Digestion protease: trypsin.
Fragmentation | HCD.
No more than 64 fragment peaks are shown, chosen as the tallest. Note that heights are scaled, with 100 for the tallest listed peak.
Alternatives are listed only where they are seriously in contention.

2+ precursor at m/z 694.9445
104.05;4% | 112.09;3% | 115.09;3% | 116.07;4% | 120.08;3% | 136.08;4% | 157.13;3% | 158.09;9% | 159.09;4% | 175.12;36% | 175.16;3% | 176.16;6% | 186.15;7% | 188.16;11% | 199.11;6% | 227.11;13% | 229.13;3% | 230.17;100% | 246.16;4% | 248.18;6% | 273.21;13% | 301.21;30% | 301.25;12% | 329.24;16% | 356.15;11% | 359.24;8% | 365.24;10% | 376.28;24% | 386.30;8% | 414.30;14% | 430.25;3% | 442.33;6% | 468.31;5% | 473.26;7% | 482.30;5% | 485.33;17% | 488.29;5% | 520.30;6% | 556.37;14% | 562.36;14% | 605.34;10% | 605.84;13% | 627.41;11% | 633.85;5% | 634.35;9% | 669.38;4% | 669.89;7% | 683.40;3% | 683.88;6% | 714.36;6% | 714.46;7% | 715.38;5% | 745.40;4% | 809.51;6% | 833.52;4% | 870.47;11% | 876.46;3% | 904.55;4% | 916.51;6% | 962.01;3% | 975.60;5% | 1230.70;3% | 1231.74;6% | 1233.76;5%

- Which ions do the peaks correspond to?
  m/z 376.28: y(1)
m/z 562.36: y(2)
m/z 833.52: y(5)
m/z 904.55: y(6)
m/z 975.60: y(7)
m/z 301.21: b(1)
m/z 414.30: b(2)
m/z 485.33: b(3)
m/z 556.37: b(4)
m/z 627.41: b(5)
m/z 809.51: b(7)-H2O
m/z 273.21: a(1)
m/z 386.30: a(2)
m/z 159.09: immonium W
m/z 230.17: tag ion

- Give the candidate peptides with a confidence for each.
  1. (+229.16)-AIAAASIWK(+229.16) (prob. 0.99)

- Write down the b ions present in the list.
  b1, b2, b3, b4 and b5.